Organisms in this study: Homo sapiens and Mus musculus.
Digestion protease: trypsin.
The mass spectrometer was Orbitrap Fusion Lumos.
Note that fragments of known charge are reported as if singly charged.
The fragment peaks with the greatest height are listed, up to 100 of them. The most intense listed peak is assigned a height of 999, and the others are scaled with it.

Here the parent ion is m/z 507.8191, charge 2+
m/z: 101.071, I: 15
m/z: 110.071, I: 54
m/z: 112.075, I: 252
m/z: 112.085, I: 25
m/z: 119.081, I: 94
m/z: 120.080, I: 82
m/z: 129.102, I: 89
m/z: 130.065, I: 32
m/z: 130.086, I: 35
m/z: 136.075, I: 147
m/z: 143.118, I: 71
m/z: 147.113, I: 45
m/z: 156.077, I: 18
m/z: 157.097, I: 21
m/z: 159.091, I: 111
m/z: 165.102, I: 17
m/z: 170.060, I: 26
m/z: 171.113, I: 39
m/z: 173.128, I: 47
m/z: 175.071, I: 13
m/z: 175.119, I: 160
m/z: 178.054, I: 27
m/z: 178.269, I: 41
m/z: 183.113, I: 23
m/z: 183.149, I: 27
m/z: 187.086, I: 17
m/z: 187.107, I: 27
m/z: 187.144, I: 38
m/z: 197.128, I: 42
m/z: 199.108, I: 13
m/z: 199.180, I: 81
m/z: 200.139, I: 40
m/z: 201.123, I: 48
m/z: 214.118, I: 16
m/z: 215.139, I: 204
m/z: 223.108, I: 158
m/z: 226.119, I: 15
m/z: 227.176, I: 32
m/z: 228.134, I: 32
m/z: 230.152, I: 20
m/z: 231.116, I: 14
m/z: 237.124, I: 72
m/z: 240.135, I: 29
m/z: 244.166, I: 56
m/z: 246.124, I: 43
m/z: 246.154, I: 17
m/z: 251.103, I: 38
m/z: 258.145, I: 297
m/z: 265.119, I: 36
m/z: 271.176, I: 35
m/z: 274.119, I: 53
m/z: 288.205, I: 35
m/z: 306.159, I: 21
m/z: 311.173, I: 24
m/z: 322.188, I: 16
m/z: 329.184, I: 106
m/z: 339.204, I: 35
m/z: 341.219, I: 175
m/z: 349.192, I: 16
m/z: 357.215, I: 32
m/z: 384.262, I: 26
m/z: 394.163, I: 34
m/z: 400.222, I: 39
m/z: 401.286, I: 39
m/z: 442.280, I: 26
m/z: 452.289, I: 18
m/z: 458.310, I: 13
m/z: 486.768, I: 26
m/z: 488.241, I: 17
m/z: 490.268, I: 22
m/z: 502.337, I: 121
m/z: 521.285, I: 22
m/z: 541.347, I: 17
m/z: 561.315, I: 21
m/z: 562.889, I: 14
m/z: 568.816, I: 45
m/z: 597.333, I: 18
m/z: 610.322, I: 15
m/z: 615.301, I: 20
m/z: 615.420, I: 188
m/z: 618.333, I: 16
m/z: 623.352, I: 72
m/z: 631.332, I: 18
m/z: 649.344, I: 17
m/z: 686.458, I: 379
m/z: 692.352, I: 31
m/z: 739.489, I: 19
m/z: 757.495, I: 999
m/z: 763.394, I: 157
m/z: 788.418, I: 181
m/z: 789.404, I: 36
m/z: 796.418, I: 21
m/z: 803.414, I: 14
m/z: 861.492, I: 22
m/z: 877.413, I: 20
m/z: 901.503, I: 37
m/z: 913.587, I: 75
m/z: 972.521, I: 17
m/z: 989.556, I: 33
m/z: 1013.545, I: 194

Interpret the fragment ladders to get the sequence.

Precursor record: m/z 507.8191 | charge 2+ | neutral mass 1013.624 Da.

The y-ion series, read from the C-terminus, with a start of 19.018 (water plus a proton):
y1 175.119: +156.101 = R
y2 288.205: +113.086 = L/I
y3 401.286: +113.081 = L/I
y4 502.337: +101.051 = T
y5 615.420: +113.083 = L/I
y6 686.458: +71.038 = A
y7 757.495: +71.037 = A
y ion 913.587: +156.092 = tentatively R, or G + V, order unknown
The last y ion falls 101.04 short of MH+, which corresponds to T

b series from the N-terminal end, starting value H+ (1.007):
b2 258.145: +257.138 = tentatively E + K, or R + T, order unknown
b3 329.184: +71.039 = A
b4 400.222: +71.038 = A

Sequence with mass gaps: T[gap 156.092]AALTLLR. Mass does not tell L from I, so L stands for either.

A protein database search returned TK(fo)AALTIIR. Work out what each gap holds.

156.092: K(fo), 156.090 by calculation
The peptide's calculated mass is 1013.623 Da.

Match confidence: highly likely
Peak identities: 175.12: y1 | 230.15: a2 | 240.14: b2-H2O | 258.15: b2 | 271.18: y2-NH3 | 288.21: y2 | 311.17: b3-H2O | 329.18: b3 | 357.22: int(AALT) | 384.26: y3-NH3 | 400.22: b4 | 401.29: y3 | 502.34: y4 | 597.33: b6-NH3 | 615.42: y5 | 686.46: y6 | 739.49: y7-H2O | 757.50: y7 | 913.59: y8